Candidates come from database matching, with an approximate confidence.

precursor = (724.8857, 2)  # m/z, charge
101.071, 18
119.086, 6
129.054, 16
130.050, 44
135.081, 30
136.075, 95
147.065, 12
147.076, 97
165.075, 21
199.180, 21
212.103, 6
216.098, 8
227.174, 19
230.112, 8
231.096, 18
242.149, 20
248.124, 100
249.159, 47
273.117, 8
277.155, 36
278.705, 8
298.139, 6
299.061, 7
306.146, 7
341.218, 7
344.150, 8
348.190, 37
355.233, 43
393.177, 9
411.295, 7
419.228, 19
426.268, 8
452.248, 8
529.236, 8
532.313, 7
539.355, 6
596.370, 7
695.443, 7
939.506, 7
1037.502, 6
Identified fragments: 147.08 y1 +Q; 248.12 y2 +T; 227.17 b2 +LL; 355.23 b3 +Q; 539.36 b5 +LA; 596.37 b6 +G; 695.44 b7 +V; 939.51 b9 +ED; 130.05 y1-NH3; 230.11 y2-H2O; 231.10 y2-NH3; 393.18 y3-H2O; 199.18 a2; 242.15 int(LQ); 341.22 int(LAGV); 426.27 int(LQLA); 101.07 Imm-Q; 136.08 Imm-Y
Best hit: LLQLAGVEDVYTQ, very high
Molecular formula: C65H105N15O22
Mass error: +0.7 ppm
Bond coverage: 8 of 12
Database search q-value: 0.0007
Taxon: Saccharomyces cerevisiae
Peptide ends: one end was not made by the enzyme
Residues whose order the peaks leave open: L4-A5, E8-D9, V10-Y11

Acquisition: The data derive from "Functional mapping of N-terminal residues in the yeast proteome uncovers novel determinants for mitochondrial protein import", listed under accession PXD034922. The sample was taken from Saccharomyces cerevisiae. Sample conditions: strain: BY4741; material: cells; genotype: MAK3-protein A tagged; treatment: bait Mak3p (NatC); extract: IgG affinity purification of translating ribosomes (sel-TRAP). Enzymatic digestion was performed using trypsin. Acquisition: HCD on Q Exactive.